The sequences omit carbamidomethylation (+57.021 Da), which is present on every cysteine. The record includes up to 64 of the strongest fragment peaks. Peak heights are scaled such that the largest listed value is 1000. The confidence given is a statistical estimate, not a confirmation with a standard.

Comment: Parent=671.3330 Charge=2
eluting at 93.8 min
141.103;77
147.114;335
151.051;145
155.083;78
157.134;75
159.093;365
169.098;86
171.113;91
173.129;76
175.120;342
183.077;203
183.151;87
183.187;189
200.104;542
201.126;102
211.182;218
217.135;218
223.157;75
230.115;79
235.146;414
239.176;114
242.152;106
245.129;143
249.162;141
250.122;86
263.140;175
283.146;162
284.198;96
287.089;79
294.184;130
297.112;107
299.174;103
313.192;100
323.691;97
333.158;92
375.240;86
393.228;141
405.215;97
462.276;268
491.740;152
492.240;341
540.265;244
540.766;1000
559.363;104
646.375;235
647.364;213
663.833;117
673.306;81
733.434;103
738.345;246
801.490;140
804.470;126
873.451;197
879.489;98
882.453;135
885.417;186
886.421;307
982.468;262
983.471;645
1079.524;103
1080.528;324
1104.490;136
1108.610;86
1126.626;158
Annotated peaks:
y1: 175.120
y3: 393.228
y6: 738.345
y7: 885.417
y8: 982.468
y8^2: 491.740
y9: 1079.524
y9^2: 540.265
b2: 263.140
b2-H2O: 245.129
a2: 235.146
int VPP: 294.184
Assignment: YVPPFTEDAFR 99%
Formula: C64H88N14O18 | Error: +8.4 ppm | Matched intensity: 21% | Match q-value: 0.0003 | Protein match: Ferrochelatase (A0A8R2LY39) | Residues: 128-138 | Organism: Bombyx mori

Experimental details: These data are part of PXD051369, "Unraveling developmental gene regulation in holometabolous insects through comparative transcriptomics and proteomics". The sample was obtained from Bombyx mori. The sample: material: whole animal; time: egg, freshly laid (white); stage: egg. The digesting enzyme was trypsin. MS/MS on Orbitrap Exploris 480, fragmentation by HCD.